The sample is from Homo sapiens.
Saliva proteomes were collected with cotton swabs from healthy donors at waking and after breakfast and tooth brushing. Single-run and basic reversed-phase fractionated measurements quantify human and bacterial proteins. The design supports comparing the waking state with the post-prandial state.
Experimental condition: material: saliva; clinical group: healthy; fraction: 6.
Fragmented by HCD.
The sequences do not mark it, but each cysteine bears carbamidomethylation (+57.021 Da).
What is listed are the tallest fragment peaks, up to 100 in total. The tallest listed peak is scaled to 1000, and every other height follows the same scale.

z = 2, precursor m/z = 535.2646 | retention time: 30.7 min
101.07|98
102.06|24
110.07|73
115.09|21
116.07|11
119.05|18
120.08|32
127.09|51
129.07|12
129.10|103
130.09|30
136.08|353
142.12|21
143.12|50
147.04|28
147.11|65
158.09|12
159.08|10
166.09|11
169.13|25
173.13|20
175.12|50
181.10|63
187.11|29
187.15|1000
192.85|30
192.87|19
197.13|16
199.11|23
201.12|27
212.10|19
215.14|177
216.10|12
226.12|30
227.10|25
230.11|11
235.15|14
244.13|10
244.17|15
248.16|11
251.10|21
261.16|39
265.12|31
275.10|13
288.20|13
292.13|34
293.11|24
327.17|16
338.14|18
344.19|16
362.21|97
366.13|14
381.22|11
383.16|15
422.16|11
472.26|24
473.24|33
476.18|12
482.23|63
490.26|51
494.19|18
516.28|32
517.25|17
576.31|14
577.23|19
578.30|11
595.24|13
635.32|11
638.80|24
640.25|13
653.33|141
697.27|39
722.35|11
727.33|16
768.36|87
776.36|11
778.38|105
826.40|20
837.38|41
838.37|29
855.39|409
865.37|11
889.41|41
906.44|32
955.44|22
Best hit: TLSN[+0.9840]YQTNK - 0.99
Modifications: deamidation on N4
Elemental formula: C45H72N12O18
Calculated monoisotopic mass: 1068.5088 Da
Error: +5.5 ppm
Share of listed intensity explained: 68%
Backbone bonds with an ion: 7 of 8
Observed mass: 1068.515 Da
Residues whose order the peaks leave open: T1-L2
Fragment matches:
  147.11 y1
  261.16 y2
  362.21 y3
  490.26 y4
  653.33 y5
  327.17 y5(2+)
  768.36 y6
  855.39 y7
  215.14 b2
  129.10 y1-H2O
  130.09 y1-NH3
  244.13 y2-NH3
  344.19 y3-H2O
  472.26 y4-H2O
  473.24 y4-NH3
  635.32 y5-H2O
  837.38 y7-H2O
  838.37 y7-NH3
  197.13 b2-H2O
  187.15 a2
  173.13 internal LS-CO
  201.12 internal LS
  212.10 internal QT-H2O
  216.10 internal TN
  230.11 internal QT
  292.13 internal YQ
  366.13 internal SN[+0.9840]Y
  494.19 internal SN[+0.9840]YQ
  101.07 imm Q
  136.08 imm Y